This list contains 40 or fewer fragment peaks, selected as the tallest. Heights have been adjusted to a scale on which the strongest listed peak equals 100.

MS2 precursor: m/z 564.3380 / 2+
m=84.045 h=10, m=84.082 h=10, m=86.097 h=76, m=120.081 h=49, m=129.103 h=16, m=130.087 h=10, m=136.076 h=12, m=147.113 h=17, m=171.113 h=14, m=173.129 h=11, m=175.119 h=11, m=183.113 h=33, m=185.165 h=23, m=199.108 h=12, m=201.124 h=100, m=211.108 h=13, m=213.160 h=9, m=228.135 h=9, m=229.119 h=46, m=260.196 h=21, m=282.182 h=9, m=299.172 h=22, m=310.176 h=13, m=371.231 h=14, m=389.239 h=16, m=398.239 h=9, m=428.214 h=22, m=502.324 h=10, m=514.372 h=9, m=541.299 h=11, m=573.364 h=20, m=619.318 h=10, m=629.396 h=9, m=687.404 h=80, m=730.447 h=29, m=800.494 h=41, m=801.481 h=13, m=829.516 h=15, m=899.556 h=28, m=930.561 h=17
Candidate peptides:
1. EVVINALELK | secure
Modified residues: none
Chemical formula: C51H90N12O16
Monoisotopic mass: 1126.6598 Da
Share of listed intensity explained: 71%
Precursor neutral mass: 1126.661 Da
Fragment assignments: 84.045: imm(E-H2O); 84.082: imm(K-NH3); 86.097: imm(L/I); 129.103: y1-H2O; 130.087: y1-NH3; 147.113: y1; 185.165: internal-VI-CO; 201.124: a2; 211.108: b2-H2O; 213.160: internal-VI; 228.135: internal-IN; 229.119: b2; 260.196: y2; 299.172: internal-INA; 310.176: b3-H2O; 371.231: y3-H2O; 389.239: y3; 398.239: internal-VINA; 428.214: internal-NALE; 502.324: y4; 573.364: y5; 687.404: y6; 800.494: y7; 899.556: y8

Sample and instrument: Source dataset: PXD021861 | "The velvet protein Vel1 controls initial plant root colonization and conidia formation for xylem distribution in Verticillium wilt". Sample from Verticillium dahliae JR2. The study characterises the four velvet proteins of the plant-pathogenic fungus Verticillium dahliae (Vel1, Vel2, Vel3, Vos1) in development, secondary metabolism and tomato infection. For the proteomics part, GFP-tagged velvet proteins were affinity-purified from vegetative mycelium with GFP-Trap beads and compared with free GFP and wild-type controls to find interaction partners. Experimental condition: strain: JR2; material: mycelium; medium: potato dextrose medium; time: 72 h growth; extract: GFP-Trap affinity pull-down. Digestion was done with trypsin. The data come from Q Exactive HF. Note that fragments of known charge are reported as if singly charged.